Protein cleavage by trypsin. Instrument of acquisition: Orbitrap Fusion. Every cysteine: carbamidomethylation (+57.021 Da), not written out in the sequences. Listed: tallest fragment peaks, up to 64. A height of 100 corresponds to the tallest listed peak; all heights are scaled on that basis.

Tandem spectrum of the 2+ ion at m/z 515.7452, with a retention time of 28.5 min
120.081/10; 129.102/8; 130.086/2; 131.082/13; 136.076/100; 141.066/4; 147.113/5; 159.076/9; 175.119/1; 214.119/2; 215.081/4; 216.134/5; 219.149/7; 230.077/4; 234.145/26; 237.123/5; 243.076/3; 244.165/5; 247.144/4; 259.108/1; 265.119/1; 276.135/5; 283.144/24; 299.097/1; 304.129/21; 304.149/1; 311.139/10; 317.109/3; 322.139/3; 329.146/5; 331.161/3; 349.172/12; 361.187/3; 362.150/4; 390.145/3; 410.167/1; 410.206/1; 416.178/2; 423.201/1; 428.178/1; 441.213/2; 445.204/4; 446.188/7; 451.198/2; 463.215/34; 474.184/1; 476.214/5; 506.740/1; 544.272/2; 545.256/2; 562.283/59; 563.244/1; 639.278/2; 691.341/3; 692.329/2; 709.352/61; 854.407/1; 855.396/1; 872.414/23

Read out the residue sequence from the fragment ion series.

Given a precursor m/z of 515.7452 and a charge of 2+, the neutral mass equals 1029.476 Da.

y ions in order from the C-terminus, measured from water plus a proton (19.018):
y1 147.113: +128.095 = K
y2 234.145: +87.032 = S
y3 349.172: +115.027 = D
y4 463.215: +114.043 = N
y5 562.283: +99.068 = V
y6 709.352: +147.069 = F
y7 872.414: +163.062 = Y
End of the y ladder to MH+: 158.07 = perhaps A + S, or G + T (order unknown)

b series, reading in from the N-terminus, initial value a proton (1.007):
b2 159.076: +158.069 = perhaps A + S, or G + T (order unknown)
b3 322.139: +163.063 = Y

From these steps alone: {158.069}YFVNDSK.

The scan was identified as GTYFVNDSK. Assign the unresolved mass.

GT accounts for the 158.069 gap (calc. 158.069).
Total: 1029.477 Da calculated, 1029.476 Da from the precursor.

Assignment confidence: very strong, 99%
Matched peaks: imm. F at 120.08; y1-H2O at 129.10; y1-NH3 at 130.09; a2 at 131.08; imm. Y at 136.08; b2-H2O at 141.07; y1 at 147.11; b2 at 159.08; int VN at 214.12; y2-H2O at 216.13; int FV-CO at 219.15; int ND at 230.08; y2 at 234.15; int TY-CO at 237.12; int FV at 247.14; int TY at 265.12; int YF-CO at 283.14; int NDS-H2O at 299.10; b3-H2O at 304.13; int YF at 311.14; int NDS at 317.11; b3 at 322.14; int VND at 329.15; y3-H2O at 331.16; y3 at 349.17; int FVN at 361.19; int YFV at 410.21; int VNDS at 416.18; y4-H2O at 445.20; y4-NH3 at 446.19; b4-H2O at 451.20; y4 at 463.22; int FVND at 476.21; prec-H2O^2 at 506.74; y5-H2O at 544.27; y5-NH3 at 545.26; y5 at 562.28; y6-H2O at 691.34; y6-NH3 at 692.33; y6 at 709.35; y7-H2O at 854.41; y7-NH3 at 855.40; y7 at 872.41